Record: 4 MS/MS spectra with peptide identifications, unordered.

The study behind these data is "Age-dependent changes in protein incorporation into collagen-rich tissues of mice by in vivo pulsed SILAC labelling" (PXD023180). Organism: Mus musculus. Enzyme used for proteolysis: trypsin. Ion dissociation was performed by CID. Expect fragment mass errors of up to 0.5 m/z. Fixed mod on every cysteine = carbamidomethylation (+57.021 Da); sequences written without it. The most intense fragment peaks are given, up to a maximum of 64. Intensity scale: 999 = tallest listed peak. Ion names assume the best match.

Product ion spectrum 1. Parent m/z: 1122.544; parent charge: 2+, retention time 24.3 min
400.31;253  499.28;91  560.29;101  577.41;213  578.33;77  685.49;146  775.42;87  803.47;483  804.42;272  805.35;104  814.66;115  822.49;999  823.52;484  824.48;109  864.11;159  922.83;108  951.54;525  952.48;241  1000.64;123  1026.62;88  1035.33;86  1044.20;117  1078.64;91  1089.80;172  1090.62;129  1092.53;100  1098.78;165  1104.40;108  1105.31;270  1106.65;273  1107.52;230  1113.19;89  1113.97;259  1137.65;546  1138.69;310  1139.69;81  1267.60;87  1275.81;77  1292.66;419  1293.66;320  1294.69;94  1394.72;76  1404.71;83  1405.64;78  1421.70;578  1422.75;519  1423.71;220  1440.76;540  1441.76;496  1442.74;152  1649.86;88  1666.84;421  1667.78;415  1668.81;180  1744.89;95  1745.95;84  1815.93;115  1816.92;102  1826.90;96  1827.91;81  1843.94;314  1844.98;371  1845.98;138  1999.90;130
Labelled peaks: y(3)+ +PQR (400.31), y(4)+ +V (499.28), y(6)+ +SV (685.49), y(7)+ +H (822.49), y(8)+ +E (951.54), y(10)+ +GE (1137.65), y(13)+ +SSE (1440.76), y(15)+ +PE (1666.84), y(18)+ +PVH (1999.90), y(18)++ (1000.64), y(19)++ +S (1044.20), b(5)+ (577.41), b(7)+ +PE (803.47), b(10)+ +SSE (1106.65), b(12)+ +GE (1292.66), b(13)+ +E (1421.70), b(16)+ +HSV (1744.89), b(17)+ +V (1843.94), y(15)-NH3+ (1649.86), b(5)-NH3+ (560.29), b(12)-NH3+ (1275.81), b(13)-NH3+ (1404.71), b(17)-NH3+ (1826.90), a(7)+ (775.42), a(10)+ (1078.64), a(17)+ (1815.93), b(19)++ or y(19)-H2O++ (1035.33), p-H2O++ (1113.19), b(5)+ isotope (578.33), b(7)+ isotope (804.42), y(7)+ isotope (823.52), y(8)+ isotope (952.48), b(10)+ isotope (1107.52), y(10)+ isotope (1138.69), b(12)+ isotope (1293.66), b(13)-NH3+ isotope (1405.64), b(13)+ isotope (1422.75), y(13)+ isotope (1441.76), y(15)+ isotope (1667.78), b(16)+ isotope (1745.95), b(17)-NH3+ isotope (1827.91), b(17)+ isotope (1844.98)
Peptide call: RSPVHPESSEGEEHSVVPQR via the M+1 peak
Estimated confidence: 0.90
Lower-ranked matches: none in contention
Chemical formula: C93H147N31O34; Backbone bonds with an ion: 10 of 19

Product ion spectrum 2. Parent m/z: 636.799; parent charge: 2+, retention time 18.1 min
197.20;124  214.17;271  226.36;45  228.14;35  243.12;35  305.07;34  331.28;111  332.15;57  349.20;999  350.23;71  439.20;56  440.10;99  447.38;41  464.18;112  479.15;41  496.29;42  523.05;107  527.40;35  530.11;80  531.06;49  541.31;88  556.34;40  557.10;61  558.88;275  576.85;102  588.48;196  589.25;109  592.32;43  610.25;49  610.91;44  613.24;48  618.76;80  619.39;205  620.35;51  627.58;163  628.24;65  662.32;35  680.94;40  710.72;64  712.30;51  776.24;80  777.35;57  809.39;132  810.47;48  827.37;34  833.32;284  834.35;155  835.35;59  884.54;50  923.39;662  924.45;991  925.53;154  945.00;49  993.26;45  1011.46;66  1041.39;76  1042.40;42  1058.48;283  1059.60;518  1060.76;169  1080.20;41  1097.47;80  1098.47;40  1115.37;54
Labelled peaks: y(3)+ +SSR (349.20), y(4)+ +D (464.18), y(5)+ +Q (592.32), y(8)+ +GPS (833.32), y(10)+ +PE (1059.60), y(10)++ (530.11), b(2)+ +GR (214.17), b(4)+ +PE (440.10), b(8)+ (809.39), b(9)+ +D (924.45), b(10)+ +S (1011.46), b(11)+ +S (1098.47), y(6)-NH3+ (662.32), y(10)-H2O+ (1041.39), b(2)-NH3+ (197.20), b(5)-H2O+ (479.15), y(6)-H2O++ or y(3)-H2O+ (331.28), p-H2O++ (627.58), y(3)+ isotope (350.23), b(8)+ isotope (810.47), y(8)+ isotope (834.35), b(9)+ isotope (925.53), y(10)+ isotope (1060.76)
Peptide call: GRPEGPSQDSSR
Estimated confidence: 0.99
Lower-ranked matches: none in contention
Chemical formula: C49H81N19O21; Backbone bonds with an ion: 7 of 11; From protein: Filaggrin family member 2 (Flg2, A0AAA9WWH7)

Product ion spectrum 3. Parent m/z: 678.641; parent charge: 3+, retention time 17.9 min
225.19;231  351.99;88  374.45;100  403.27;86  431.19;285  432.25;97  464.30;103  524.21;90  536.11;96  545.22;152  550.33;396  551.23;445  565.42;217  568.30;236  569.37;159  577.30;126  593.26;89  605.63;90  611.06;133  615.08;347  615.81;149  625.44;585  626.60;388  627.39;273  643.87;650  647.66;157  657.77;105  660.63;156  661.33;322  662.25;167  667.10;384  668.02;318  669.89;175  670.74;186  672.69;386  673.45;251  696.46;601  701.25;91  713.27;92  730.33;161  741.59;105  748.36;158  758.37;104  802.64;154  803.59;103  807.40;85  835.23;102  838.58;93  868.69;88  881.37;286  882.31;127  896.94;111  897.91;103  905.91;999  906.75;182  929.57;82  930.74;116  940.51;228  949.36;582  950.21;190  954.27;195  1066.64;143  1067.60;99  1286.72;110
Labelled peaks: y(3)+ +QQR (431.19), y(4)+ +H (568.30), y(5)+ +G (625.44), y(6)+ +A (696.46), y(8)+ +GQ (881.37), y(10)+ +GQ (1066.64), y(12)+ +GY (1286.72), y(12)++ (643.87), y(19)++ (949.36), b(2)+ +HS (225.19), b(8)+ (748.36), b(9)++ +G (403.27), b(12)++ +YGQ (577.30), b(14)++ +GQ (669.89), b(17)++ +AGH (802.64), b(19)++ +QQ (930.74), y(4)-H2O+ (550.33), y(7)-NH3+ (807.40), b(7)-H2O+ (593.26), b(8)-H2O+ (730.33), p-H2O+++ (672.69), y(3)+ isotope (432.25), y(8)+ isotope (882.31), y(10)+ isotope (1067.60)
Peptide call: HSGSGQGHGYGQGQAGHQQR
Estimated confidence: 0.99
Lower-ranked matches: none in contention
Chemical formula: C81H120N34O29; Backbone bonds with an ion: 11 of 19; From protein: Filaggrin family member 2 (Flg2, A0AAA9WWH7)

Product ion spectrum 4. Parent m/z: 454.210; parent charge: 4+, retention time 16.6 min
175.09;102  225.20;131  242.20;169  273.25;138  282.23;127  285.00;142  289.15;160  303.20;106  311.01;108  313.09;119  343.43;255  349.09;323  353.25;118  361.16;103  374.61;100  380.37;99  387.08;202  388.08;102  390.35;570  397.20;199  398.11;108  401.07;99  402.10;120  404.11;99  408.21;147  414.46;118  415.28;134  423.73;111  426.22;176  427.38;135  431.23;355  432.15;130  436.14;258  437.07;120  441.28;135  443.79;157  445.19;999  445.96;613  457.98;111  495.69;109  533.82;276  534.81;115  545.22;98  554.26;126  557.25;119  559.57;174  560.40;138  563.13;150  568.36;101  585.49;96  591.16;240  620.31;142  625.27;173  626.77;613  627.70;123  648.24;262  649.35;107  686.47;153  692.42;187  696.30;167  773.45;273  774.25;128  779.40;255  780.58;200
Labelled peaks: y(1)+ +R (175.09), y(2)+ +Q (303.20), y(3)+ +Q (431.23), y(4)+ +H (568.36), y(5)+ +G (625.27), y(6)+ +A (696.30), y(6)++ (349.09), y(10)++ (533.82), y(12)++ +GQ (626.77), b(2)+ +HS (225.20), b(5)+ +GSG (426.22), b(6)+ +H (563.13), b(7)+ +G (620.31), b(11)++ (495.69), b(15)++ (692.42), b(6)-H2O+ (545.22), b(3)+ or b(6)++ (282.23), y(3)+ isotope (432.15)
Peptide call: HSGSGHGQGQGQAGHQQR
Estimated confidence: 0.99
Lower-ranked matches: none in contention
Chemical formula: C70H108N32O26; Backbone bonds with an ion: 12 of 17; From protein: Filaggrin family member 2 (Flg2, A0AAA9WWH7)